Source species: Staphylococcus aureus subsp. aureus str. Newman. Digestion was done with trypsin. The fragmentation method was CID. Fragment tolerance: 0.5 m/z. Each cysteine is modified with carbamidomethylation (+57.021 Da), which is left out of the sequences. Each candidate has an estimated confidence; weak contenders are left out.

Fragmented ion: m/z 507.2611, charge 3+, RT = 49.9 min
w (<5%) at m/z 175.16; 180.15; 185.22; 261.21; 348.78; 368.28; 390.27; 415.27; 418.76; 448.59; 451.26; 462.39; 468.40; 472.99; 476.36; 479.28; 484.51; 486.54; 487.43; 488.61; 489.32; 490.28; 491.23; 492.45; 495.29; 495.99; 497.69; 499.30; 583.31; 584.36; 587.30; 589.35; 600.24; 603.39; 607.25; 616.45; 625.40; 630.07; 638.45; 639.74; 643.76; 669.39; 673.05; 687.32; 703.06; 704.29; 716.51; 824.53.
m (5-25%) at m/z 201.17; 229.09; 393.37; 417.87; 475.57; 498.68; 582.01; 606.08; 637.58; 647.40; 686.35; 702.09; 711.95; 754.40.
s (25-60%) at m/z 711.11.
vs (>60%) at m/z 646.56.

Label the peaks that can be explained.
417.87,y7(2+)
582.01,y10(2+) +NVD
646.56,y11(2+) +E
711.11,y12(2+) +E
229.09,b2 +VE
686.35,b6
393.37,b7(2+) +V
702.09,y12-H2O(2+)
201.17,a2

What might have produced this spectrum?
  VEENVDVKEVMTK (prob. 99%)

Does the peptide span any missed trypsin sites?
1 altogether: after K8.

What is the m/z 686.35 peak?
m/z 686.35 = b6; the first 6 residues (VEENVD), charge 1+.

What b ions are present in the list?
b2, b6 and b7.

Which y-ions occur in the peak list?
y7, y10, y11 and y12.